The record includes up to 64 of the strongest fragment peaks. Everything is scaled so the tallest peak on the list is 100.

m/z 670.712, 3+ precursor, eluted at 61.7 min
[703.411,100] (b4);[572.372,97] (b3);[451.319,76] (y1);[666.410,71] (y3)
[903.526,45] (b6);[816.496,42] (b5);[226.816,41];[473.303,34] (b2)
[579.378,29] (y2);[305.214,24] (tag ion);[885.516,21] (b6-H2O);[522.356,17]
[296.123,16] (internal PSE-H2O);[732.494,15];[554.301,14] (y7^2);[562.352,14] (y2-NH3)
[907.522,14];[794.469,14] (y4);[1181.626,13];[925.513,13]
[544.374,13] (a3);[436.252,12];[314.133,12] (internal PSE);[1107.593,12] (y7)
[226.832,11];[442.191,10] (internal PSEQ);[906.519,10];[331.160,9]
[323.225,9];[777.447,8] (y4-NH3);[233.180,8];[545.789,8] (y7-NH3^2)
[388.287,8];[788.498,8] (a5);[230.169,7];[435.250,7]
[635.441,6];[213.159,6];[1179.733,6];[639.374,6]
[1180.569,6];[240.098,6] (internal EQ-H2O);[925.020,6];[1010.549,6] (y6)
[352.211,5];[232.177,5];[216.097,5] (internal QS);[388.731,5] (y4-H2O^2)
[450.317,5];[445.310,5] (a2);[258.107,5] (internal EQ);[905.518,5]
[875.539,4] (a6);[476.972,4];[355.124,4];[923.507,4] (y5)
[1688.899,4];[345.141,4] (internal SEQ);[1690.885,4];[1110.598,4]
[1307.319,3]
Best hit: (+304.21)-PAVMLSPSEQSQK(+304.21) (0.99)
Modified residues: a TMTpro tag on the N-terminus and a TMTpro tag on K13 | Molecular formula: C75[13C]14H150N18[15N]4O27S | Share of listed intensity explained: 72% | Protein: AsmA-like C-terminal domain-containing protein (Bd2199, Q6ML23) | Protein positions: 155-167 | Species: Bdellovibrio bacteriovorus | Order not shown by the fragments: P1-A2

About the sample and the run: The proteins had been digested by trypsin. What were the spectra measured on? Orbitrap Fusion Lumos.